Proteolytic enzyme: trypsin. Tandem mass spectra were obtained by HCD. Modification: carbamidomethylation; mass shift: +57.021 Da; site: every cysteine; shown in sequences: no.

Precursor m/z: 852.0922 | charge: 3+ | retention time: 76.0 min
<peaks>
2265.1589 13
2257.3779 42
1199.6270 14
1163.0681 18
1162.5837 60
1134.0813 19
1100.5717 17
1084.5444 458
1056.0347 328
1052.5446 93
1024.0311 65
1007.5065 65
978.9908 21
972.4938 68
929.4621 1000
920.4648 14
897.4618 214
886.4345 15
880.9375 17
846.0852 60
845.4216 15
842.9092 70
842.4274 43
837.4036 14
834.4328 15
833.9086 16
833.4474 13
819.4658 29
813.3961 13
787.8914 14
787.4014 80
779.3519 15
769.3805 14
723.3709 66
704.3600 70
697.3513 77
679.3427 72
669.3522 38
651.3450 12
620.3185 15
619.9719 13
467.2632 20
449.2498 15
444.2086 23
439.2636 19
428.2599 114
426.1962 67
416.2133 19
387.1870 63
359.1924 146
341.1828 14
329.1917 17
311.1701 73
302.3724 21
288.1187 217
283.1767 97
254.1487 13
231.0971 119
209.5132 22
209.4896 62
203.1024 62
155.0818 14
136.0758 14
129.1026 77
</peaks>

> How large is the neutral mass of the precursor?
2553.255 Da, the result of (m/z minus 1.00728) times 3.

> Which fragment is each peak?
| m/z | ion |
|---|---|
| 329.1917 | y3 +GPR |
| 428.2599 | y4 +V |
| 787.4014 | y7 +PFD |
| 972.4938 | y9 +GQ |
| 1100.5717 | y10 +K |
| 787.8914 | y14²⁺ |
| 880.9375 | y16²⁺ +GE |
| 929.4621 | y17²⁺ +P |
| 978.9908 | y18²⁺ +V |
| 1007.5065 | y19²⁺ +G |
| 1056.0347 | y20²⁺ +P |
| 1084.5444 | y21²⁺ +G |
| 1134.0813 | y22²⁺ +V |
| 1162.5837 | y23²⁺ +G |
| 231.0971 | b2 +TE |
| 288.1187 | b3 +G |
| 387.1870 | b4 +V |
| 444.2086 | b5 +G |
| 697.3513 | b8 +PGV |
| 897.4618 | y8-H2O |
| 920.4648 | y17-H2O²⁺ |
| 1024.0311 | y20-CH4SO²⁺ |
| 1052.5446 | y21-CH4SO²⁺ |
| 426.1962 | b5-H2O |
| 679.3427 | b8-H2O |
| 203.1024 | a2 |
| 359.1924 | a4 |
| 416.2133 | a5 |
| 669.3522 | a8 |
| 846.0852 | parent-H2O³⁺ |
| 155.0818 | internal GP |
| 254.1487 | internal VGP |
| 311.1701 | internal GVGP |

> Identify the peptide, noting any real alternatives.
{"TEGVGPGVPGEVEM[Oxidation]VKGQPFDVGPR": "99%"}

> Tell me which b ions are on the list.
b2, b3, b4, b5 and b8.

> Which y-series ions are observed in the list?
y3, y4, y7, y9, y10, y14, y16, y17, y18, y19, y20, y21, y22 and y23.

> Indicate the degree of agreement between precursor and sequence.
Calculation gives m/z 852.0917, hence an error of +0.6 ppm.

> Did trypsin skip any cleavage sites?
It contains 1, located after K16.